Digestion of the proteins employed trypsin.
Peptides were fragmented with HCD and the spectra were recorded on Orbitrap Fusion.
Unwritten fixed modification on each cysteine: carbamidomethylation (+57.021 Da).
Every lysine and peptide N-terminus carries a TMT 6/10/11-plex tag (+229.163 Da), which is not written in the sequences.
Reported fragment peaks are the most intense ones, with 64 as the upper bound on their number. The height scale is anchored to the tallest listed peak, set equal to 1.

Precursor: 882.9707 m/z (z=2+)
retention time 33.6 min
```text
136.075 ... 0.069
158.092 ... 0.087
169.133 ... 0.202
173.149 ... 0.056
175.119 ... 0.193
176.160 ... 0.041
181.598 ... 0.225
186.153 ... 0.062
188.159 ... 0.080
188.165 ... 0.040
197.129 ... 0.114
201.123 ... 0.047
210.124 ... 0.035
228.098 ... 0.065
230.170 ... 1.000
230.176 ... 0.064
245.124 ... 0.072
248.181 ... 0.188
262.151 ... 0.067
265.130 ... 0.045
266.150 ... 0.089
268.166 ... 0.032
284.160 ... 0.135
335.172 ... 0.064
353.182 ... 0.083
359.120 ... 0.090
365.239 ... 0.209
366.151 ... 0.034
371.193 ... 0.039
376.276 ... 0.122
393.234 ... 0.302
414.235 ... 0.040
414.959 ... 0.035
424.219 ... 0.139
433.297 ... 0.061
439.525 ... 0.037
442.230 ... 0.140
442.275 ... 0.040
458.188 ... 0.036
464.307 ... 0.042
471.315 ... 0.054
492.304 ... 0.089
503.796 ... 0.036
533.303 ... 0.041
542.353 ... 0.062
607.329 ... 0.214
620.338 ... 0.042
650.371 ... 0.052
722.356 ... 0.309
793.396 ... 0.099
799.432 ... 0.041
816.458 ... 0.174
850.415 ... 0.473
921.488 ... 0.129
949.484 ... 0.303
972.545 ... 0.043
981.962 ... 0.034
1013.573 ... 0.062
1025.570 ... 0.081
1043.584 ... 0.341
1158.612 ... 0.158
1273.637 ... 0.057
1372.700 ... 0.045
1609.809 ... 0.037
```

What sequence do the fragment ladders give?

A precursor at m/z 882.9707 with charge 2+ means a neutral mass of 1763.927 Da.

The y series goes from the C-terminus, and its starting value is water plus a proton (19.018):
y1 175.119: +156.101 = R
y2 262.151: +87.032 = S
y(n) 533.303: +271.152 = a gap (residues unknown)
y(n) 620.338: +87.035 = S
y(n) 816.458: +196.120 = a gap that could be P + V
y(n) 972.545: +156.087 = a gap that could be R, or G + V
y(n) 1043.584: +71.039 = A
y(n) 1158.612: +115.028 = D
y(n) 1273.637: +115.025 = D
y(n) 1372.700: +99.063 = V
Delta (MH+ - last y): 392.23 = Y with the terminal +229.16

b ions: N-terminus first, starting mass one proton (1.007):
b1 393.234: +392.227 = Y with the terminal +229.16
b2 492.304: +99.070 = V
b3 607.329: +115.025 = D
b4 722.356: +115.027 = D
b5 793.396: +71.040 = A
b6 850.415: +57.019 = G
b7 949.484: +99.069 = V

These singly charged ions give only part of the sequence: YVDDAGV<gap 196.120>S<gap 271.152>SR.

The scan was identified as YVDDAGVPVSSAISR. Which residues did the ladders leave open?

196.120: PV, 196.121 by calculation
271.152: SAI, 271.153 by calculation
Peptide mass: 1763.926 Da (calculated).

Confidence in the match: firm, 99%
Explained peaks: 136.075 [immonium Y], 158.092 [y1-NH3], 169.133 [int(VP-CO)], 175.119 [y1], 197.129 [int(VP)], 201.123 [int(IS)], 230.170 [whole tag], 245.124 [y2-NH3], 262.151 [y2], 266.150 [int(PVS-H2O)], 284.160 [int(PVS)], 359.120 [int(DDAG)], 365.239 [a1], 371.193 [int(PVSS)], 393.234 [b1], 442.230 [int(PVSSA)], 464.307 [a2], 492.304 [b2], 533.303 [y5], 607.329 [b3], 620.338 [y6], 722.356 [b4], 793.396 [b5], 799.432 [y8-NH3], 816.458 [y8], 850.415 [b6], 921.488 [a7], 949.484 [b7], 972.545 [y10], 1025.570 [y11-H2O], 1043.584 [y11], 1158.612 [y12], 1273.637 [y13], 1372.700 [y14]